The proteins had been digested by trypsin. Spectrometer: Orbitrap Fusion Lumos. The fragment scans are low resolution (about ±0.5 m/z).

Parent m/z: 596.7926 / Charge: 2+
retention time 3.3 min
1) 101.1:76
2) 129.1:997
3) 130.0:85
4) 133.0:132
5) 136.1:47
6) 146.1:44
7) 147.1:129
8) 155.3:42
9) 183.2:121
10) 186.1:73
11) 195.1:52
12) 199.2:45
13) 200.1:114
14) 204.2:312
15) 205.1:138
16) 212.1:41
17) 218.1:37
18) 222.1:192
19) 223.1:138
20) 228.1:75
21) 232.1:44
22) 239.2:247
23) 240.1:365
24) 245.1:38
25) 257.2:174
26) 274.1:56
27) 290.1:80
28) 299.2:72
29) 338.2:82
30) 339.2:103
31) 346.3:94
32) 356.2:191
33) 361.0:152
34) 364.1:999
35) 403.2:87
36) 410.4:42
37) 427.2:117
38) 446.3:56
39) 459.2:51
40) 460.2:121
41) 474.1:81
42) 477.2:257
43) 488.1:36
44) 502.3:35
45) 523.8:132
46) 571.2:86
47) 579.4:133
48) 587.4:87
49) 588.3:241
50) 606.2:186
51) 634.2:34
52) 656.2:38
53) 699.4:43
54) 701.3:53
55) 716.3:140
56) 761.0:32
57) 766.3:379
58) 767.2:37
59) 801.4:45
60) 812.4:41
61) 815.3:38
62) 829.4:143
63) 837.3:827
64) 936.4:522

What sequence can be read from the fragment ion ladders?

Precursor at m/z 596.7926 and 2+, hence neutral mass 1191.571 Da.

With water plus a proton (19.018) as the starting point, the y ladder from the C-terminus reads:
y1 147.1: +128.1 = K/Q
y2 204.2: +57.1 = G
y3 364.1: +159.9 = C(+57.02)
y4 477.2: +113.1 = L/I
y5 606.2: +129.0 = E
y6 766.3: +160.1 = C(+57.02)
y7 837.3: +71.0 = A
y8 936.4: +99.1 = V
Intact peptide (MH+) less the final y ion: 256.2 = maybe K/Q + K/Q

The b series is read from the N-terminus and starts from a proton (1.007):
b2 257.2: +256.2 = maybe K/Q + K/Q
b3 356.2: +99.0 = V
b4 427.2: +71.0 = A
b5 587.4: +160.2 = C(+57.02)
b6 716.3: +128.9 = E
b7 829.4: +113.1 = L/I
Last b -> MH+ - H2O (whole peptide): 345.2 = a stretch of undetermined residues

Together the steps give [256.2 Da]VAC[Carbamidomethyl]ELC[Carbamidomethyl]G(K/Q), with each open stretch written as its mass. Any L could be I.

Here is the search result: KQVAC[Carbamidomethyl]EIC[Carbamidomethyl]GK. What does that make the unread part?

KQ accounts for the 256.2 gap (calc. 256.154).
The peptide's calculated mass is 1191.574 Da.

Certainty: 0.99
Labelled peaks: 364.1 (y3) | 129.1 (y1-H2O) | 837.3 (y7) | 936.4 (y8) | 766.3 (y6) | 240.1 (b2-NH3) | 204.2 (y2) | 477.2 (y4) | 239.2 (b2-H2O) | 356.2 (b3) | 606.2 (y5) | 257.2 (b2) | 829.4 (b7) | 716.3 (b6) | 523.8 (b9^2+ or y9-H2O^2+) | 147.1 (y1) | 460.2 (y4-NH3) | 427.2 (b4) | 339.2 (b3-NH3) | 587.4 (b5) | 338.2 (b3-H2O) | 101.1 (a1) | 186.1 (y2-H2O) | 459.2 (y4-H2O) | 801.4 (a7) | 699.4 (b6-NH3) | 812.4 (b7-NH3) | 767.2 (y6 iso1)